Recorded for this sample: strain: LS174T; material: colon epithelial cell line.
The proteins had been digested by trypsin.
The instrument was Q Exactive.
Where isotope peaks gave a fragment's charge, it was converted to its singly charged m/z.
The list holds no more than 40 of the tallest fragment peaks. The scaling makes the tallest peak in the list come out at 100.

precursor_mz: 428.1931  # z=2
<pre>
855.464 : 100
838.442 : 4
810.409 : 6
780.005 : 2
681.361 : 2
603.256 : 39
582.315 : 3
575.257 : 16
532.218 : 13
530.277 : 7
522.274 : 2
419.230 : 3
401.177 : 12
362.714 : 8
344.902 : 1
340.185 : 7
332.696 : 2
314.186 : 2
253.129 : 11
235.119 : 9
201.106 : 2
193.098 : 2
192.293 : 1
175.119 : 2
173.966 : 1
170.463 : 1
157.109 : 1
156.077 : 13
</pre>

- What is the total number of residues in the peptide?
  7 amino acid residues.

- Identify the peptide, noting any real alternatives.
  REDMAPH - near certain, 98%

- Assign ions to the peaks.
  156.077  y1
235.119  y2-H2O
253.129  y2
401.177  b3
532.218  b4
575.257  a5
603.256  b5

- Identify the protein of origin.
  Unconventional myosin-XVIIIa (MYO18A, Q92614), residues 467 to 473.

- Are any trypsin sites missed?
  1, on the C-terminal side of R1.

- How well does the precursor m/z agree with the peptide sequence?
  Calculated m/z: 428.1925; error: +1.4 ppm.

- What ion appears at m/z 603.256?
  m/z: 603.256 | Ion: b5 | Description: the first 5 residues (REDMA), charge 1+